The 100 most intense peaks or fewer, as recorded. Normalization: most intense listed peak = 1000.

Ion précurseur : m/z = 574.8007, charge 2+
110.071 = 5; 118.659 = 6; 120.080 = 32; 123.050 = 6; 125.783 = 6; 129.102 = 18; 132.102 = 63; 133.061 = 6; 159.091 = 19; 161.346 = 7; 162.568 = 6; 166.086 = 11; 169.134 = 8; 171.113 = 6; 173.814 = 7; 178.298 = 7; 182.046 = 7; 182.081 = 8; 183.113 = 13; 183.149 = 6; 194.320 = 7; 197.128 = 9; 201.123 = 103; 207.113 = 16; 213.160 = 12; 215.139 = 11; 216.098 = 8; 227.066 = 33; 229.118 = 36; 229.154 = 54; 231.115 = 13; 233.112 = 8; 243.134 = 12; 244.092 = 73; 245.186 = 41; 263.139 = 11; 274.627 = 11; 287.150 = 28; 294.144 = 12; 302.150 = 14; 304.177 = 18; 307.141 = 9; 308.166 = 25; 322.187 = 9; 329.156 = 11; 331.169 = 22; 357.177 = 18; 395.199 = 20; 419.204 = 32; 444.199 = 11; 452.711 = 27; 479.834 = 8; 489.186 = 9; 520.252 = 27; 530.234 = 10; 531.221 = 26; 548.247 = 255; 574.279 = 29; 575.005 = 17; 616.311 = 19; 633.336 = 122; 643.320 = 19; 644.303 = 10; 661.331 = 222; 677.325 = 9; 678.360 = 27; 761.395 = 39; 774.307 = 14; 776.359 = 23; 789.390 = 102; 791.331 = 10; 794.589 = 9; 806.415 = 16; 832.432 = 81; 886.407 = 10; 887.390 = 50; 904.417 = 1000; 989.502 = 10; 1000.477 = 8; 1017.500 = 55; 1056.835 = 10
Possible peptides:
  FRDEIQDLL (prob. 0.99)
Chemical formula: C51H81N13O17; Theoretical neutral mass: 1147.5873 Da; Intensity explained: 79%; Bonds covered: 7 of 8; Taxon: Caenorhabditis elegans; Observed mass: 1147.587 Da; Stretches of unproven order: F1-R2
Annotated peaks: 120.080 (Imm-F) | 132.102 (y1) | 201.123 (internal DL-CO) | 215.139 (internal EI-CO) | 216.098 (internal QD-CO) | 229.118 (internal DL) | 243.134 (internal EI) | 244.092 (internal QD) | 245.186 (y2) | 274.627 (b4++) | 287.150 (b2-NH3) | 304.177 (b2) | 331.169 (b5++) | 357.177 (internal IQD) | 395.199 (b6++) | 419.204 (b3) | 444.199 (b7-NH3++) | 452.711 (b7++) | 520.252 (a4) | 530.234 (b4-H2O) | 531.221 (b4-NH3) | 548.247 (b4) | 633.336 (a5) | 643.320 (b5-H2O) | 644.303 (b5-NH3) | 661.331 (b5) | 761.395 (a6) | 789.390 (b6) | 886.407 (b7-H2O) | 887.390 (b7-NH3) | 904.417 (b7) | 989.502 (a8) | 1000.477 (b8-NH3) | 1017.500 (b8)

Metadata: The sample was prepared from Caenorhabditis elegans. Sample details: strain: syp-4::ha(ie29); gfp::cosa-1(meIs8); genotype: HA-tagged SYP-4, GFP-tagged COSA-1; material: meiotic nuclei from germline; time: young adult (48 hours after L1); medium: peptone-enriched nematode growth medium with E. coli OP50; treatment: bait: anti-HA antibody (SYP-4::HA); extract: anti-HA immunoprecipitation, in-gel digestion. Proteins were subjected to digestion with chymotrypsin.